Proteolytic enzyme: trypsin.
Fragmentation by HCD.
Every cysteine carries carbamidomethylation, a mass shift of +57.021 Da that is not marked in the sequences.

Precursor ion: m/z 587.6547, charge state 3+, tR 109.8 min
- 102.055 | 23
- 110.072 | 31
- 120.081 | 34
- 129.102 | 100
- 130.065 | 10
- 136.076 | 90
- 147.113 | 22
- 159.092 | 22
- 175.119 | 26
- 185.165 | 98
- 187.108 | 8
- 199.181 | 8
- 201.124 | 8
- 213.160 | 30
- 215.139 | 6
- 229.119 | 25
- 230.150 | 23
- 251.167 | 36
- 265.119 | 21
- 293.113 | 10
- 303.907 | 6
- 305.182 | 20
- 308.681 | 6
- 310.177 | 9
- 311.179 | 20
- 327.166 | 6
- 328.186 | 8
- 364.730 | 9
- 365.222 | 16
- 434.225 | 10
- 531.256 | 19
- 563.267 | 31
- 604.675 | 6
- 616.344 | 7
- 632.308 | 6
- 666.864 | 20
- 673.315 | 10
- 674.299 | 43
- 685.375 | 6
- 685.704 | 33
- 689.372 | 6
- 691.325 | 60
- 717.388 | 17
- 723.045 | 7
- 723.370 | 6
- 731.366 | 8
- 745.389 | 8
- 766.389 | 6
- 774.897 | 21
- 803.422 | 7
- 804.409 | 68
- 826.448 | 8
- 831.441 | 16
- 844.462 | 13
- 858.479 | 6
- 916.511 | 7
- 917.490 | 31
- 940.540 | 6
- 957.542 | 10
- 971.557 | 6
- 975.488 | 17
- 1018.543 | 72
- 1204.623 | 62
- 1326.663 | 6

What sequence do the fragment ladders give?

The 3+ precursor ion, m/z 587.6547, has neutral mass 1759.942 Da.

Stepping through the y ions from the C-terminus, beginning from water plus a proton (19.018):
y1 147.113: +128.095 = K
y3 305.182: +158.069 = a gap, perhaps A + S, or G + T
y4 434.225: +129.043 = tentatively E
y5 563.267: +129.042 = E
y6 691.325: +128.058 = Q
y7 804.409: +113.084 = L/I
y8 917.490: +113.081 = L/I
y9 1018.543: +101.053 = T
y10 1204.623: +186.080 = W
Between the last y ion and the whole peptide (MH+): 556.33 = unidentified residues

The b series is read from the N-terminus and starts from a proton (1.007):
b2 213.160: +212.153 = a gap, perhaps L/I + V
b3 328.186: +115.026 = D
b 844.462: +516.276 = unidentified residues
b 957.542: +113.080 = L/I

The complement of y 1204.623 lies 229.15 from b 328.186: a gap, perhaps K + T

So far the sequence reads <gap 212.153>D<gap 229.15>WTLLQE<gap 129.043><gap 158.069>K, with masses in place of the unread parts. Each L may be isoleucine.

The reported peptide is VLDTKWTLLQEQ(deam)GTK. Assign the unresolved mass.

VL accounts for the 212.153 gap (calc. 212.152).
TK accounts for the 229.15 gap (calc. 229.143).
Q(deam) accounts for the 129.043 gap (calc. 129.043).
GT accounts for the 158.069 gap (calc. 158.069).
Peptide mass: 1759.936 Da (calculated).

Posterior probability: 99%
Explained peaks: Imm-E = 102.055, y1-H2O = 129.102, y1 = 147.113, Imm-W = 159.092, a2 = 185.165, LD-CO internal = 201.124, b2 = 213.160, TL internal = 215.139, LD internal = 229.119, y2-H2O = 230.150, y3 = 305.182, b3-H2O = 310.177, b3 = 328.186, y4 = 434.225, DTKW internal = 531.256, y5 = 563.267, y11++ = 666.864, y6-H2O = 673.315, y6-NH3 = 674.299, y6 = 691.325, y12++ = 717.388, y13-NH3++ = 766.389, y13++ = 774.897, y7 = 804.409, b7-H2O = 826.448, y14++ = 831.441, b7 = 844.462, y8 = 917.490, b8 = 957.542, y9 = 1018.543, y10 = 1204.623